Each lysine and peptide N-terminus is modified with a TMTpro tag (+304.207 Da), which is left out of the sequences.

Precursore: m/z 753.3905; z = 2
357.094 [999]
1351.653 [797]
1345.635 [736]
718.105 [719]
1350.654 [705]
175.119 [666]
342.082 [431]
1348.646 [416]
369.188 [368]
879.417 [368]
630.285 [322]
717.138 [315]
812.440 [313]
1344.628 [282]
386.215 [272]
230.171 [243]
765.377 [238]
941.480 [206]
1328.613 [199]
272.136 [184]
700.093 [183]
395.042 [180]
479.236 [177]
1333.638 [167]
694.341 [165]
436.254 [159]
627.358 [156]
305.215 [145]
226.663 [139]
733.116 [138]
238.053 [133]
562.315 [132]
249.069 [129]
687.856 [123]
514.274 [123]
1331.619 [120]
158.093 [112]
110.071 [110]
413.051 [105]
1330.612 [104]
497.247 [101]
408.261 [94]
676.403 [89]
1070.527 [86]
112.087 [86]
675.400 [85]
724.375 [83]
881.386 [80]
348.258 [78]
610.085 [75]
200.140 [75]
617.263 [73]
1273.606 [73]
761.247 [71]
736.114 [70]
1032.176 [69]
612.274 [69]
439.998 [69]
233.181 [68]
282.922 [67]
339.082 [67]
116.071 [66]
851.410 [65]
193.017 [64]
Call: MEEANIQPNR, 99%
Formula: C56[13C]7H105N17[15N]2O21S
Precursor mass error: +2.4 ppm
Cleavages seen: 8 of 9
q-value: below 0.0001
Protein: Leucine-rich PPR motif-containing protein, mitochondrial (LRPPRC, P42704)
Position in protein: 188-197
Residues the ladder does not order: P8-N9
What each peak is: Imm-R-NH3 = 112.087; y1-NH3 = 158.093; y1 = 175.119; y2-NH3 = 272.136; cleaved tag = 305.215; y3-NH3 = 369.188; y3 = 386.215; a1 = 408.261; b1 = 436.254; y4-NH3 = 497.247; y4 = 514.274; y5 = 627.358; b3 = 694.341; y6-NH3 = 724.375; b4 = 765.377; y7 = 812.440; b5 = 879.417; y8 = 941.480; y9 = 1070.527

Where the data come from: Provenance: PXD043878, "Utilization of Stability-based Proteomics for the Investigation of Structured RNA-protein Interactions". The biological material was derived from Homo sapiens. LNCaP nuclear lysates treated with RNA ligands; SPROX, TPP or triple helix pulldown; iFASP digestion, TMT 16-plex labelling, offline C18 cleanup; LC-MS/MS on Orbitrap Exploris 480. Experimental condition: strain: LNCaP; material: nuclear lysate. The peptides come from proteins digested with trypsin. Instrument and fragmentation method: Orbitrap Exploris 480, HCD.